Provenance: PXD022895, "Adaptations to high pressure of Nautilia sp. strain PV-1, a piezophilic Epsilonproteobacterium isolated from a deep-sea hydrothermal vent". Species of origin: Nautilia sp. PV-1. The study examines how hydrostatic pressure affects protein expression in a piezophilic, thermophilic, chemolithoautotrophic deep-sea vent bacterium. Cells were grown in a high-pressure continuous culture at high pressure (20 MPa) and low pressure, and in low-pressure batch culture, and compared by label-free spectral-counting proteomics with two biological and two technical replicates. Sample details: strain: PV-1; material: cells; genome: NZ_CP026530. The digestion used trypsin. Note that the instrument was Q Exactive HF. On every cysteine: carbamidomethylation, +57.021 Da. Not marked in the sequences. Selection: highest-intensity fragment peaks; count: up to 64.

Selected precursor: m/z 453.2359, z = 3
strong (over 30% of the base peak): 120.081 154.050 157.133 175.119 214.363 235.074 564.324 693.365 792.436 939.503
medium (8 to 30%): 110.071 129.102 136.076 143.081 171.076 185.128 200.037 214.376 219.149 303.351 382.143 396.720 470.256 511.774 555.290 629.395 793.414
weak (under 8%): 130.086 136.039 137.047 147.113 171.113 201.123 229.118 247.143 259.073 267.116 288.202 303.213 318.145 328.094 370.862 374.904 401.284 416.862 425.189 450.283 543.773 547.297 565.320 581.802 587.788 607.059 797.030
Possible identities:
- LASM(ox)FVENFKR (very strong, 99%)
Modified residues: oxidation on M4
Molecular formula: C61H96N16O17S
Theoretical neutral mass: 1356.6860 Da
Matched intensity: 61%
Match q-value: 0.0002
Order not shown by the fragments: L1-A2
Ions assigned: Imm-F at 120.081 | a2 at 157.133 | y1 at 175.119 | b2 at 185.128 | VE-CO internal at 201.123 | FV-CO internal at 219.149 | VE internal at 229.118 | SM(ox) internal at 235.074 | FV internal at 247.143 | y2 at 303.213 | SM(ox)F internal at 382.143 | y6^2+ at 396.720 | y3 at 450.283 | y7^2+ at 470.256 | y8-CH4SO^2+ at 511.774 | y8^2+ at 543.773 | y4-NH3 at 547.297 | y4 at 564.324 | y5 at 693.365 | y6 at 792.436 | y7 at 939.503